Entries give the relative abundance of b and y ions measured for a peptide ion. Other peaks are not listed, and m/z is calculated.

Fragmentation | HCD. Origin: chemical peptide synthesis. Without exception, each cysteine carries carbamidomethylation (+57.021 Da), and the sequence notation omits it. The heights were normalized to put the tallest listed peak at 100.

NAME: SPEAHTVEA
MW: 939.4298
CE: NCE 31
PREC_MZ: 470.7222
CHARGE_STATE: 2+
#m/z;Rel. Int.;label
185.092;80;b2
219.098;48;y2
261.619;12;b5(2+)
312.143;72;b6(2+)
314.135;24;b3
318.166;48;y3
361.677;20;b7(2+)
385.172;12;b4
426.198;24;b8(2+)
427.206;56;y8(2+)
522.231;52;b5
556.273;16;y5
623.278;100;b6
627.310;28;y6
722.347;48;b7
756.352;36;y7
851.389;28;b8
853.405;20;y8
//

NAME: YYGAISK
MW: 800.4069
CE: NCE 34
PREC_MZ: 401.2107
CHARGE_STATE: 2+
#m/z;Rel. Int.;label
147.113;23;y1
234.145;100;y2
327.134;4;b2
347.229;25;y3
384.155;5;b3
418.266;9;y4
475.287;74;y5
638.351;36;y6
//

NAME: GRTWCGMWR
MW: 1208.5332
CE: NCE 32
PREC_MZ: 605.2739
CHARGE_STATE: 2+
#m/z;Rel. Int.;label
175.119;100;y1
214.130;30;b2
315.178;11;b3
359.658;7;b6(2+)
361.198;17;y2
425.178;9;b7(2+)
448.189;9;y6(2+)
501.257;12;b4
518.218;9;b8(2+)
549.260;54;y4
661.287;8;b5
709.291;64;y5
718.309;17;b6
849.349;75;b7
895.370;52;y6
996.418;75;y7
1035.429;37;b8
//

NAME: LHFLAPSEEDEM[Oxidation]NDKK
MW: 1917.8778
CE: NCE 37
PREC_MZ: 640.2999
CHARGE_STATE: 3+
#m/z;Rel. Int.;label
147.113;15;y1
251.150;100;b2
275.208;29;y2
326.160;2;y5(2+)
340.200;1;b6(2+)
390.235;6;y3
390.681;3;y6(2+)
398.219;68;b3
448.195;1;y7(2+)
504.278;10;y4
511.303;18;b4
512.716;1;y8(2+)
570.272;2;b10(2+)
577.237;2;y9(2+)
582.340;51;b5
620.754;4;y10(2+)
651.313;7;y5
669.280;19;y11(2+)
679.393;2;b6
704.798;4;y12(2+)
766.425;3;b7
780.356;9;y6
895.383;10;y7
1024.425;8;y8
1153.468;4;y9
1240.500;8;y10
1337.553;7;y11
1408.590;1;y12
//

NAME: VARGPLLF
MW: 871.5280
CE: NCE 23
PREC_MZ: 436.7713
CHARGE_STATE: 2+
#m/z;Rel. Int.;label
166.086;100;y1
171.113;2;b2
279.170;29;y2
297.690;6;b6(2+)
327.214;3;b3
354.232;25;b7(2+)
594.372;59;b6
702.430;3;y6
707.456;87;b7
773.467;3;y7
//

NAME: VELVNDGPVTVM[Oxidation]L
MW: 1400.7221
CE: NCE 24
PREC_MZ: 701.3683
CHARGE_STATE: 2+
#m/z;Rel. Int.;label
132.102;3;y1
229.118;20;b2
279.137;100;y2
342.202;28;b3
378.206;18;y3
441.271;14;b4
479.253;21;y4
555.314;6;b5
578.322;2;y5
670.341;11;b6
675.375;7;y6
727.362;5;b7
732.396;9;y7
824.415;2;b8
847.423;3;y8
923.483;15;b9
961.466;12;y9
1024.531;11;b10
1060.534;4;y10
1123.599;13;b11
1173.618;2;y11
1270.635;3;b12
//

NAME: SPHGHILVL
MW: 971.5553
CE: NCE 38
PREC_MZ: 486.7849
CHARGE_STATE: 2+
#m/z;Rel. Int.;label
132.102;16;y1
185.092;7;b2
231.170;21;y2
258.619;12;b5(2+)
315.161;25;b6(2+)
322.151;6;b3
371.703;10;b7(2+)
379.172;7;b4
516.231;100;b5
629.315;57;b6
742.399;12;b7
//